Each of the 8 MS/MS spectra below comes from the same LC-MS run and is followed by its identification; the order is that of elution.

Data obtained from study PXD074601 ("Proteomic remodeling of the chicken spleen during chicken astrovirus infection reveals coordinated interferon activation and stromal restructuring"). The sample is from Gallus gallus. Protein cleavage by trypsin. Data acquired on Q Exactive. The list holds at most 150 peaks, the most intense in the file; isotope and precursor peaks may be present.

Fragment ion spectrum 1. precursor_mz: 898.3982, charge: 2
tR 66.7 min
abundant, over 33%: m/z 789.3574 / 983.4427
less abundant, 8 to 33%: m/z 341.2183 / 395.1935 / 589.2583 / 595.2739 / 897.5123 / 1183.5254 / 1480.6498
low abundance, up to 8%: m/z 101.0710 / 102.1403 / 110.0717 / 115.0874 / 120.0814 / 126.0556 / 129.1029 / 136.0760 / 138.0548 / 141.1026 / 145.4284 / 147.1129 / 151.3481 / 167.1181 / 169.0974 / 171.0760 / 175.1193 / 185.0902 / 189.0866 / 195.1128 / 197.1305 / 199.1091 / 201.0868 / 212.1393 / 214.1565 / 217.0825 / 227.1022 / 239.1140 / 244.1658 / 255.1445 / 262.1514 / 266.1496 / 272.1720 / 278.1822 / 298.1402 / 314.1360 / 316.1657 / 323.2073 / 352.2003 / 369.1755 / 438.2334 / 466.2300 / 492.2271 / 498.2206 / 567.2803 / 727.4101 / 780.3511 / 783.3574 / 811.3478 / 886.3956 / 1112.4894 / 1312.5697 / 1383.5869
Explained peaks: y1 at 175.12; y2 at 272.17; y5 at 589.26; y8 at 886.40; y9 at 983.44; y9(2+) at 492.23; y10 at 1112.49; y11 at 1183.53; y12 at 1312.57; y14 at 1480.65; y15(2+) at 789.36; b2 at 217.08; b3 at 314.14; b8 at 811.35; y2-NH3 at 255.14; y15-H2O(2+) at 780.35; a2 at 189.09; a8 at 783.36; int PA-CO at 141.10; int PP-CO at 167.12; int PA at 169.10; int PP at 195.11; int EP-CO at 199.11; int AE at 201.09; int EP at 227.10; int PPA at 266.15; int PAE at 298.14; int PAEA at 369.18; int EPPA at 395.19; int PPAEA at 466.23; int PAEAE at 498.22; int PPAEAE at 595.27
Leading candidate: SEPPAEAEPPAEPC[Methylthio]APR at M+2, probability 0.99

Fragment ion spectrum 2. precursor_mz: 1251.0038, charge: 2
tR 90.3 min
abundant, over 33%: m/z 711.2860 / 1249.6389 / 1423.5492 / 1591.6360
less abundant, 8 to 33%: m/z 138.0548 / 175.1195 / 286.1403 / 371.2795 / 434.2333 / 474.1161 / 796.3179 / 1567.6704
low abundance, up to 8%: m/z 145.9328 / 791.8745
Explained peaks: y1 at 175.12; y4 at 434.23; y6 at 711.29; y13 at 1423.55; y15 at 1591.64; y15(2+) at 796.32; b3 at 286.14
Leading candidate: IDGIN[Deamidated]GC[Methylthio]STPAPGEENADQC[Methylthio]ATSR at M+2, probability 0.85

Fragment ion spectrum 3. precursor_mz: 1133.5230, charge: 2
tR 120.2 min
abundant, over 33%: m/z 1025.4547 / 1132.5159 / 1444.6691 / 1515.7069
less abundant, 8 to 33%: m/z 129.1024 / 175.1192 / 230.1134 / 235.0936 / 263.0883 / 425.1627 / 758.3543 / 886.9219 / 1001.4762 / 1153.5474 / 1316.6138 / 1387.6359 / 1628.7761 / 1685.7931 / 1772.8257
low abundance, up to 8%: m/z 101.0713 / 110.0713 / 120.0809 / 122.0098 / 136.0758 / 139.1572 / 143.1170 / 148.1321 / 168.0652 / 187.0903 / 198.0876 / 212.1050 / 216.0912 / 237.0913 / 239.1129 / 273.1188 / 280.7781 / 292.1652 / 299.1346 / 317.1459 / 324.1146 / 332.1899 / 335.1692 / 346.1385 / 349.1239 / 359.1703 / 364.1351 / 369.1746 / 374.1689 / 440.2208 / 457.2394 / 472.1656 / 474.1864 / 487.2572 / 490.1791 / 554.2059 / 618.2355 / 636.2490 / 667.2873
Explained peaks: y1 at 175.12; y2 at 324.11; y3 at 425.16; y4 at 554.21; y5 at 667.29; y8 at 1025.45; y9 at 1153.55; y10 at 1316.61; y11 at 1387.64; y12 at 1444.67; y13 at 1515.71; y13(2+) at 758.35; y14 at 1628.78; y15 at 1685.79; y16 at 1772.83; y16(2+) at 886.92; y18(2+) at 1001.48; b2 at 263.09; b3 at 364.14; b6 at 636.25; b4-H2O at 474.19; b6-H2O at 618.24; a1 at 122.01; a2 at 235.09; precursor(2+) at 1132.52; int TQ at 230.11; int QSG at 273.12; int YK at 292.17; int TQS-H2O at 299.13; int TQS at 317.15; int PFN at 359.17; int TQSG at 374.17; imm. Q at 101.07; imm. F at 120.08; imm. Y at 136.08
Leading candidate: C[Methylthio]LTQSGIAGAYKPFNLETC[Methylthio]R at M+2, probability 0.99

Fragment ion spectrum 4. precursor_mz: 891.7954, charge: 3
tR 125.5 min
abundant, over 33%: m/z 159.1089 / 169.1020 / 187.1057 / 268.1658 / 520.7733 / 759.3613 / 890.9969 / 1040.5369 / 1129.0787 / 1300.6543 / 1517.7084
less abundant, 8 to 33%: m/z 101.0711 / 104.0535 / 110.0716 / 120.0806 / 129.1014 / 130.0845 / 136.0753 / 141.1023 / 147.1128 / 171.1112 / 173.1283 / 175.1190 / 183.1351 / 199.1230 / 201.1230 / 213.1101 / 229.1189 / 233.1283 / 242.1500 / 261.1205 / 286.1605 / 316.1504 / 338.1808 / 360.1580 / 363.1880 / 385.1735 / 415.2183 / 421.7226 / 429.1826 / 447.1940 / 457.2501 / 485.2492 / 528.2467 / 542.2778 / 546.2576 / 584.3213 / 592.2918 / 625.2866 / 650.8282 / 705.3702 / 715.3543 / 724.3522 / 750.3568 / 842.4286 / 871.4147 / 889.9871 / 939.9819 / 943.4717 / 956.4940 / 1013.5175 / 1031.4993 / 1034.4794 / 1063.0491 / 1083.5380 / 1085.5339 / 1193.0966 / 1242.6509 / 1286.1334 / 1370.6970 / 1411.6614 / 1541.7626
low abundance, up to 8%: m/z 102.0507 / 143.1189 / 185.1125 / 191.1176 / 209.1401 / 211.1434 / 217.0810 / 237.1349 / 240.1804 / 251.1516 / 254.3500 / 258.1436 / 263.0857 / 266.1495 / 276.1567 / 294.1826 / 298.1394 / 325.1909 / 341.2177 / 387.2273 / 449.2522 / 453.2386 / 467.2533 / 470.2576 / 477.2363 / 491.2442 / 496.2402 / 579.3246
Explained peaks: y1 at 147.11; y2 at 276.16; y3 at 363.19; y4 at 491.24; y5 at 592.29; y6 at 705.37; y7 at 842.43; y7(2+) at 421.72; y8 at 943.47; y9 at 1040.54; y9(2+) at 520.77; y11 at 1300.65; y11(2+) at 650.83; y13 at 1541.76; y16(2+) at 939.98; y17(2+) at 1013.52; y18(2+) at 1063.05; y20(2+) at 1193.10; y22(2+) at 1286.13; b2 at 187.11; b4 at 415.22; b5 at 546.26; b11 at 1242.65; b12 at 1370.70; y1-H2O at 129.10; y1-NH3 at 130.08; y2-H2O at 258.14; y12-NH3 at 1411.66; b3-H2O at 268.17; b5-H2O at 528.25; int VE-CO at 201.12; int HV-CO at 209.14; int SE at 217.08; int VE at 229.12; int PY-CO at 233.13; int HV at 237.13; int LQ at 242.15; int HI at 251.15; int PY at 261.12; int SVE-H2O at 298.14; int SVE at 316.15; int THV at 338.18; int VLQ at 341.22; int VEM at 360.16; int PTHI at 449.25; int VFTH at 485.25; imm. Q at 101.07; imm. M at 104.05; imm. H at 110.07; imm. F at 120.08; imm. Y at 136.08
Leading candidate: VSVEMVFTHVLQPYPTHITQSEK at M+3, probability 0.99

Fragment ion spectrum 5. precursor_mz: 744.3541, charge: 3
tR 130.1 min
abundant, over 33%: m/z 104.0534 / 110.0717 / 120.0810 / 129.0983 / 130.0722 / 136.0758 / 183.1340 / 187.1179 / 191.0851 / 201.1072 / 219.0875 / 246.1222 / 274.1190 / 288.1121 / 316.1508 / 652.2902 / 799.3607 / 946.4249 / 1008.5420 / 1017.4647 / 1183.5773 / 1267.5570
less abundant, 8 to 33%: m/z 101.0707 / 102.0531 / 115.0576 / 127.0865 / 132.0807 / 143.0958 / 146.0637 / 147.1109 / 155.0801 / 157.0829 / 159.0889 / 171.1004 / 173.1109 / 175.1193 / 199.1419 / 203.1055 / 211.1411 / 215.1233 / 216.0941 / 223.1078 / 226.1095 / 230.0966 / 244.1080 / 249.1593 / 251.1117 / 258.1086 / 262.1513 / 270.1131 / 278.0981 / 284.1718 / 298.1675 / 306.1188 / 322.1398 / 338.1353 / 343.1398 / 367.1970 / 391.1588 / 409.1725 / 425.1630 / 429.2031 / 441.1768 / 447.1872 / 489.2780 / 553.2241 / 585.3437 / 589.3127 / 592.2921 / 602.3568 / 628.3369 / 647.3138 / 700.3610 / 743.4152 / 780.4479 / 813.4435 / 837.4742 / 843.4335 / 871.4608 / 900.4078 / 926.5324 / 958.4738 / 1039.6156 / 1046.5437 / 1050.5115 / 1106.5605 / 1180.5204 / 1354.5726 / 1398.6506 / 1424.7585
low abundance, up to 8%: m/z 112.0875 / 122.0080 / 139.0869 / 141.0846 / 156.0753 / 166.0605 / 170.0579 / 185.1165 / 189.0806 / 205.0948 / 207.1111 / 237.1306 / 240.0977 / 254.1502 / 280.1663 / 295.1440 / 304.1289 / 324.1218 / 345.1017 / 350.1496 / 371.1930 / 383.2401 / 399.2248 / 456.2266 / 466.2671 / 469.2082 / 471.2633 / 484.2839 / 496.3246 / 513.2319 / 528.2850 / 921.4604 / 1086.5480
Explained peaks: y1 at 147.11; y2 at 284.17; y3 at 383.24; y4 at 496.32; y7 at 843.43; y8 at 958.47; y10 at 1183.58; y10(2+) at 592.29; y12 at 1398.65; b2 at 274.12; y11-H2O(2+) at 647.31; b3-H2O at 343.14; b4-H2O at 456.23; a2 at 246.12; imm. Q at 101.07; imm. M at 104.05; imm. H at 110.07; imm. W at 159.09
Leading candidate: SWSLDMLSQPQDSMELVHK, probability 0.85

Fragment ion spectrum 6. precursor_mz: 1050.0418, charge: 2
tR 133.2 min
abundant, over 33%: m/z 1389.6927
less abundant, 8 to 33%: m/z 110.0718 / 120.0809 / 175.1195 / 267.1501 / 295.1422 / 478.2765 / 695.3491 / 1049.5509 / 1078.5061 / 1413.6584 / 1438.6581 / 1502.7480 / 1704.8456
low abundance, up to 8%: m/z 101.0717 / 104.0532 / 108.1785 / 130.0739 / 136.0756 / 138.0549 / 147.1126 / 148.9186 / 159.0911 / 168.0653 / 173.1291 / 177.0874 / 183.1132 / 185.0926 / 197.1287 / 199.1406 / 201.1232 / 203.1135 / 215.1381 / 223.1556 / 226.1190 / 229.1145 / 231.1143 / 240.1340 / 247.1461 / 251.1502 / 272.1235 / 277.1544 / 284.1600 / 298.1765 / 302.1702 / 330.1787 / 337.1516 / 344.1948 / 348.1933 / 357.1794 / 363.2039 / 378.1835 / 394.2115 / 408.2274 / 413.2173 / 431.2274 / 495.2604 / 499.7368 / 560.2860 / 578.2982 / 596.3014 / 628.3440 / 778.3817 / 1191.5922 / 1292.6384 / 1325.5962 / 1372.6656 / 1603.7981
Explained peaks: y1 at 175.12; y4 at 478.28; y7 at 778.38; y9 at 1078.51; y10 at 1191.59; y11 at 1292.64; y12 at 1389.69; y12(2+) at 695.35; y13 at 1502.75; y14 at 1603.80; y15 at 1704.85; b2 at 295.14; b3 at 394.21; b4 at 495.26; b5 at 596.30; y12-NH3 at 1372.67; b5-H2O at 578.30; a2 at 267.15; int VT-CO at 173.13; int VT-H2O at 183.11; int TL-H2O at 197.13; int VT at 201.12; int TL at 215.14; int FV at 247.15; int DGV at 272.12; int IY at 277.15; int VTT-H2O at 284.16; int VTT at 302.17; int FVT-H2O at 330.18; int FVT at 348.19; imm. H at 110.07; imm. F at 120.08; imm. Y at 136.08
Leading candidate: FFVTTLPTIYHANDGVFR at M+1, probability 0.99

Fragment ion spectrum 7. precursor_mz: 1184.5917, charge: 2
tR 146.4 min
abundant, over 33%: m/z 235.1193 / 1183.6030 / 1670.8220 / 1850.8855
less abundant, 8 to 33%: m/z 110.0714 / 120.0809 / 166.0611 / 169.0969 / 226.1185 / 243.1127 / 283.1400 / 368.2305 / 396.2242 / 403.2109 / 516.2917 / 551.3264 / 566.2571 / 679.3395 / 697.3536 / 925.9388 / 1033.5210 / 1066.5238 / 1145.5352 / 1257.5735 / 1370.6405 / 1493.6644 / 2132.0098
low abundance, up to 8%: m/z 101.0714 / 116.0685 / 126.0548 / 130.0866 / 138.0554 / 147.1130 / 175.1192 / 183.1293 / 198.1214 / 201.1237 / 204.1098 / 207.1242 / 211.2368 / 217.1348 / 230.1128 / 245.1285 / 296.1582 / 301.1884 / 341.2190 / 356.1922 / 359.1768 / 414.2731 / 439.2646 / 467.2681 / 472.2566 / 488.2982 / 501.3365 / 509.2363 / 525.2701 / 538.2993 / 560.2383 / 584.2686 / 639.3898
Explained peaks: y1 at 147.11; y3 at 301.19; y4 at 414.27; y5 at 551.33; y11 at 1145.54; y16 at 1670.82; y20(2+) at 1033.52; b6 at 584.27; b7 at 697.35; y1-NH3 at 130.09; b5-H2O at 509.24; b6-H2O at 566.26; b7-H2O at 679.34; int PQG at 283.14; int PQGI at 396.22; imm. Q at 101.07; imm. H at 110.07
Leading candidate: ETAPQGIPSDLLSGC[Methylthio]TSLHIGPK at M+1, probability 0.90

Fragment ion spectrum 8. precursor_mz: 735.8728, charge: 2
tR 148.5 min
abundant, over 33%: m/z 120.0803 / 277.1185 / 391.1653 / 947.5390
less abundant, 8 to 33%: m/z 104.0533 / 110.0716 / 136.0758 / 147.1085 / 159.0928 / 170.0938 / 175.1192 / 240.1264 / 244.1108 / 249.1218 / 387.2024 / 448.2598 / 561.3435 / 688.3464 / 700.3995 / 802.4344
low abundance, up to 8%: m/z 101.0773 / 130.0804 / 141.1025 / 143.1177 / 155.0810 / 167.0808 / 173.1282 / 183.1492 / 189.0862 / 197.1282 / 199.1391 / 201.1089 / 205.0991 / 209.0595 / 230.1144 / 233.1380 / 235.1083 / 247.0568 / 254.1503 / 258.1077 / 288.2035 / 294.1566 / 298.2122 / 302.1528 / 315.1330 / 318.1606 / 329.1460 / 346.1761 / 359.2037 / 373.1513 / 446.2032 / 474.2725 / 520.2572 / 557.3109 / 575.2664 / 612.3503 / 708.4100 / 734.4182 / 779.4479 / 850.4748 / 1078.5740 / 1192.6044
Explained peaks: y4 at 448.26; y5 at 561.34; y6 at 708.41; y7 at 779.45; y9 at 947.54; y9(2+) at 474.27; y10 at 1078.57; b2 at 277.12; b3 at 391.17; b3-H2O at 373.15; a2 at 249.12; int IGM at 302.15; int PAAF at 387.20; int PAAFIG at 557.31; imm. M at 104.05; imm. F at 120.08
Leading candidate: FENMPAAFIGMLK at M+2, probability 0.99